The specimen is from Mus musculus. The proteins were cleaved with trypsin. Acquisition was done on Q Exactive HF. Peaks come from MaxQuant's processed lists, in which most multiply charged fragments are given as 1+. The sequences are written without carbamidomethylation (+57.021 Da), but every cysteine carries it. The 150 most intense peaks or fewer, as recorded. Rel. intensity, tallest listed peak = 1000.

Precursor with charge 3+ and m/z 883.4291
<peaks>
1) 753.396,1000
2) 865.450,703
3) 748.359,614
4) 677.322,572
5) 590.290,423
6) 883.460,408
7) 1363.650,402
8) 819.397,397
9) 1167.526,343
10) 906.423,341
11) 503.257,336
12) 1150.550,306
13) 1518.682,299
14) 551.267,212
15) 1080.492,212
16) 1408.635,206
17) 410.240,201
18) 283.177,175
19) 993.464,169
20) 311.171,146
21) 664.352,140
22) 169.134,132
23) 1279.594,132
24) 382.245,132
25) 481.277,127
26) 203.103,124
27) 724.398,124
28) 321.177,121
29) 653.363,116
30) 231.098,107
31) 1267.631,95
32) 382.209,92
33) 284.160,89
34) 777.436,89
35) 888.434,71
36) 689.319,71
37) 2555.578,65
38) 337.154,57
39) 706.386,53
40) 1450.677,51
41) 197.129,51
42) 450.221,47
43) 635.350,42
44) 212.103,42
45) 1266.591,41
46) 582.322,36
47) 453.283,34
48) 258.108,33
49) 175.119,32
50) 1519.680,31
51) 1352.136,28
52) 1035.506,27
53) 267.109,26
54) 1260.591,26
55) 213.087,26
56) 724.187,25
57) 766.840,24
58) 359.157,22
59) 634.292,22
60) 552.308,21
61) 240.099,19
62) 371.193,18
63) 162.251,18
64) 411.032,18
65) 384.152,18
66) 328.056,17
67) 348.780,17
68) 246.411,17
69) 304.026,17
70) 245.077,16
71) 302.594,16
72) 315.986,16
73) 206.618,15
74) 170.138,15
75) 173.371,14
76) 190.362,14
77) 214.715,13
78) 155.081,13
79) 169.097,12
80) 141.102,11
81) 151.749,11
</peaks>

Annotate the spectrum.
155.081 [internal GP]; 169.134 [internal PV-CO]; 170.138 [internal PV-CO isotope]; 175.119 [y1]; 197.129 [internal PV]; 212.103 [b3]; 283.177 [a4]; 284.160 [internal SPV]; 311.171 [b4]; 359.157 [internal SSPS]; 371.193 [internal SPVS]; 382.245 [a5]; 410.240 [b5]; 453.283 [a6]; 481.277 [b6]; 503.257 [y5]; 582.322 [b7]; 590.290 [y6]; 635.350 [b8-H2O]; 653.363 [b8]; 677.322 [y7]; 706.386 [b9-H2O]; 724.398 [b9]; 748.359 [y8]; 819.397 [y9]; 906.423 [y10]; 993.464 [y11]; 1080.492 [y12]; 1167.526 [y13]; 1266.591 [y14]; 1267.631 [y29^2]; 1363.650 [y15]; 1450.677 [y16]

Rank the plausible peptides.
GGPVVATAASTAGGTSPVSSSSAASSPSSGR
ID confidence: 99%

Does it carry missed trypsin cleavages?
Missed cleavages: none.

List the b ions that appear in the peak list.
b3, b4, b5, b6, b7, b8 and b9.

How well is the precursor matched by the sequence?
The computed m/z is 883.4301; the error is therefore -1.2 ppm.

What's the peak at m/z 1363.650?
Peak m/z 1363.650 -> y15: the last 15 residues (PVSSSSAASSPSSGR), charge 1+.